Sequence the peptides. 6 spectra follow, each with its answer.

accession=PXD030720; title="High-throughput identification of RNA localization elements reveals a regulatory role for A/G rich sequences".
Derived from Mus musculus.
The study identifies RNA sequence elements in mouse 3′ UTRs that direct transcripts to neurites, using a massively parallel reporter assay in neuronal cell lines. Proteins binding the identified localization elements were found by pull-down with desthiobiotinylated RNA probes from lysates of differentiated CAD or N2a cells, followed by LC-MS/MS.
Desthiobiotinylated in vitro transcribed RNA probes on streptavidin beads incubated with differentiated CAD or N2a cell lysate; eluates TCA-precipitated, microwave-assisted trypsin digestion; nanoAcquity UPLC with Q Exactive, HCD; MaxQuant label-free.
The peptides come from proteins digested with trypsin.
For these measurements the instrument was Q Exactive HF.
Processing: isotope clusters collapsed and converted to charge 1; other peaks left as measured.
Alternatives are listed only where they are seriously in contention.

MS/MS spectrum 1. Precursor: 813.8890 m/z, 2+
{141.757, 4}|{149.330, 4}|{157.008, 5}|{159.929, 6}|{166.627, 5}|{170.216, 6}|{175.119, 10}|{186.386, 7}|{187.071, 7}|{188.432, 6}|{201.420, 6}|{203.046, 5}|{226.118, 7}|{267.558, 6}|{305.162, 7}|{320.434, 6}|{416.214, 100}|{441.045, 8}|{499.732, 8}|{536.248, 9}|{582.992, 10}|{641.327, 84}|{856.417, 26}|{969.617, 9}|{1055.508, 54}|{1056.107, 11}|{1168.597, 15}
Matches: {"GEQGSLAQSQPQPGDK": "90%"}
Protein: Insulin receptor substrate 2 (Irs2, P81122)
Organism: Mus musculus
Neutral mass: 1625.763 Da
Labelled peaks:
187.071  b2
226.118  int QP
416.214  y4
641.327  y6
856.417  y8
1055.508  y10
1168.597  y11

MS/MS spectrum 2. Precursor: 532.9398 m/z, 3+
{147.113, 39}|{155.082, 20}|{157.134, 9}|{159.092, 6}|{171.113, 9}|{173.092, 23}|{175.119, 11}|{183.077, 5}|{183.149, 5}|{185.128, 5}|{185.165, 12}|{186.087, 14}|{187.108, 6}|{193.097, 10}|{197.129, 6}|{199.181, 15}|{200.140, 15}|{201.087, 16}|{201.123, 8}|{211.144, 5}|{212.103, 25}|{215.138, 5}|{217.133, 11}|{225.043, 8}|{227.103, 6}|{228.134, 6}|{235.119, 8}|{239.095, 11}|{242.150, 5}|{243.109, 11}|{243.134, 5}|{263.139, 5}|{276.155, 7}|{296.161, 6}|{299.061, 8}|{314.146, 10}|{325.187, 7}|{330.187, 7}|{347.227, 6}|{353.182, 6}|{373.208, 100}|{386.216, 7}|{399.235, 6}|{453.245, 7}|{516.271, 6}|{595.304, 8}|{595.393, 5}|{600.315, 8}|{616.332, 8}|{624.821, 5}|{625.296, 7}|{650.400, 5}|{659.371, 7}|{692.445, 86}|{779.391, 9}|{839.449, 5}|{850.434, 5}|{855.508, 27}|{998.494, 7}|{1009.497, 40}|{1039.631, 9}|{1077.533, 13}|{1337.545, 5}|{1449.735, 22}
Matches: {"FPNLQFAYKDPEK": "99%"}
Protein: Structural maintenance of chromosomes protein 2 (Smc2, Q8CG48)
Organism: Mus musculus
Neutral mass: 1595.798 Da
Labelled peaks:
147.113  y1
187.108  y3++
217.133  a2
276.155  y2
325.187  int PNL
373.208  y3
453.245  int PNLQ
600.315  b5
616.332  y5
779.391  y6
850.434  y7
1449.735  y12

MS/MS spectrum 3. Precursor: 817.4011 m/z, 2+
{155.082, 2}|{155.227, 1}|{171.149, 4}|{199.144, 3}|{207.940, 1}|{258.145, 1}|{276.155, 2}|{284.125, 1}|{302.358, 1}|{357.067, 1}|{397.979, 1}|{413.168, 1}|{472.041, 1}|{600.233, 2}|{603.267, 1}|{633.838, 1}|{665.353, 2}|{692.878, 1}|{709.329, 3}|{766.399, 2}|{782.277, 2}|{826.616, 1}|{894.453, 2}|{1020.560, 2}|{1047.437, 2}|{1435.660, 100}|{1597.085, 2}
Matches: {"VVPGEEEQTFEIEK": "90%"}
Protein: Tissue-type plasminogen activator (Plat, P11214)
Organism: Mus musculus
Neutral mass: 1632.788 Da
Labelled peaks:
155.082  int PG
171.149  a2
199.144  b2
258.145  y2-H2O
276.155  y2
284.125  int PGE
413.168  int PGEE
665.353  y5
709.329  y12-H2O++
766.399  y6
894.453  y7
1435.660  y12

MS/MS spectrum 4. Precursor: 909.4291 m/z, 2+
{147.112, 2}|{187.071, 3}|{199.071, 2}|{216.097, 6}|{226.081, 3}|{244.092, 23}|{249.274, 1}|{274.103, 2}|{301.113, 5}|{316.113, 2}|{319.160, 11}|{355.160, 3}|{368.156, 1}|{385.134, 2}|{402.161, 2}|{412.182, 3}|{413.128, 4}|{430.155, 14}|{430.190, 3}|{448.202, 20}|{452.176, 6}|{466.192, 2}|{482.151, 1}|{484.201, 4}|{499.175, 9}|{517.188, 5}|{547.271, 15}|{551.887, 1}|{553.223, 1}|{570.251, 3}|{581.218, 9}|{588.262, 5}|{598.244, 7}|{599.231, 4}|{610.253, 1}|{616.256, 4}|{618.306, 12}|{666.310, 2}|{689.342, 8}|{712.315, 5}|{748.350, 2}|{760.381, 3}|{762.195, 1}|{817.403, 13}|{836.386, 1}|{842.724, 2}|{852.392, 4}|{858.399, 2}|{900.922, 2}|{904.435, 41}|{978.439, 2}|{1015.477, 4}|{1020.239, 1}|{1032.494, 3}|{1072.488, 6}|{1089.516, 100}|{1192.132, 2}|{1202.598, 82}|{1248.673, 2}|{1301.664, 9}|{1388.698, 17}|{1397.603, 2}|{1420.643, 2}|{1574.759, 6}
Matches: {"NEGESVLGQSGAAAVEGDK": "99%"}
Neutral mass: 1816.844 Da
Labelled peaks:
147.112  y1
187.071  int EG
216.097  a2
226.081  b2-H2O
244.092  b2
274.103  int GES
301.113  b3
316.113  int EGE
319.160  y3
402.161  a4
413.128  b4-NH3
430.155  b4
430.190  y4-H2O
448.202  y4
499.175  b5-H2O
517.188  b5
547.271  y5
588.262  a6
598.244  b6-H2O
599.231  b6-NH3
616.256  b6
618.306  y6
689.342  y7
712.315  b7-NH3
760.381  y8
817.403  y9
904.435  y10
1032.494  y11
1072.488  y12-NH3
1089.516  y12
1202.598  y13
1301.664  y14
1388.698  y15
1574.759  y17

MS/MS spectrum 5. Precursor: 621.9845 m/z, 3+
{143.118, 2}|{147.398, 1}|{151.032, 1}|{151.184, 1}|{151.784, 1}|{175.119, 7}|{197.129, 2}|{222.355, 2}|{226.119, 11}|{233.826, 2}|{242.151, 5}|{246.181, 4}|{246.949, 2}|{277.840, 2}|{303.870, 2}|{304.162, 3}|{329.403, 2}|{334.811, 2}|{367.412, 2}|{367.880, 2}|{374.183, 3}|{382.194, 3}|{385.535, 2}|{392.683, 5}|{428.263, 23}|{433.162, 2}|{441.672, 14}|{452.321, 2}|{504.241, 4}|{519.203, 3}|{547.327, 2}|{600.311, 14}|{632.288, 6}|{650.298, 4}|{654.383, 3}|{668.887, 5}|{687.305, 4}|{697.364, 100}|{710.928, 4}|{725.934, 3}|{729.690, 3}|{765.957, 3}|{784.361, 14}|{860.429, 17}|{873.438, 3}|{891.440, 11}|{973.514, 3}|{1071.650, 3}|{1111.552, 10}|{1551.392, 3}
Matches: {"MGGFGSIIQLYPGDGPVR": "90%"}
Protein: tRNA (adenine(58)-N(1))-methyltransferase non-catalytic subunit TRM6 (Trmt6, Q8CE96)
Organism: Mus musculus
Neutral mass: 1862.932 Da
Labelled peaks:
175.119  y1
197.129  int PV
242.151  int IQ
428.263  y4
519.203  b6-H2O
600.311  y6
632.288  b7-H2O
650.298  b7
697.364  y7
860.429  y8
873.438  b9-H2O
891.440  b9
973.514  y9

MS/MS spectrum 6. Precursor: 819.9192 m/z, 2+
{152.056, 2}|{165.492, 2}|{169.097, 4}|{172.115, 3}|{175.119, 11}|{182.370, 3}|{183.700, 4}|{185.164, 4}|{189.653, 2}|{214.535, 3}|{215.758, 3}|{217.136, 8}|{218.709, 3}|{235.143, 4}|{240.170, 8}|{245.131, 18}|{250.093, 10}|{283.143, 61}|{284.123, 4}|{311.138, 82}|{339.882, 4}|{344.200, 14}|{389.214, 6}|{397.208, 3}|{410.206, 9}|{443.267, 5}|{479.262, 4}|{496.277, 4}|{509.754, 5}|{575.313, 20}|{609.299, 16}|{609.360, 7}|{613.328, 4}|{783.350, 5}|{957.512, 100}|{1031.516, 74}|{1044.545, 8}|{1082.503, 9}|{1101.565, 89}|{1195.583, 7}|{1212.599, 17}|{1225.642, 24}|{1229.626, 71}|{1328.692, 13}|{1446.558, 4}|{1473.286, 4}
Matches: {"FYVQGSPWVSVVDR": "99%"}
Protein: DNA-3-methyladenine glycosylase (Mpg, Q04841)
Organism: Mus musculus
Neutral mass: 1637.824 Da
Labelled peaks:
175.119  y1
283.143  a2
311.138  b2
389.214  y3
410.206  b3
479.262  y8++
575.313  y5
957.512  y8
1044.545  y9
1101.565  y10
1212.599  y11-NH3
1229.626  y11
1328.692  y12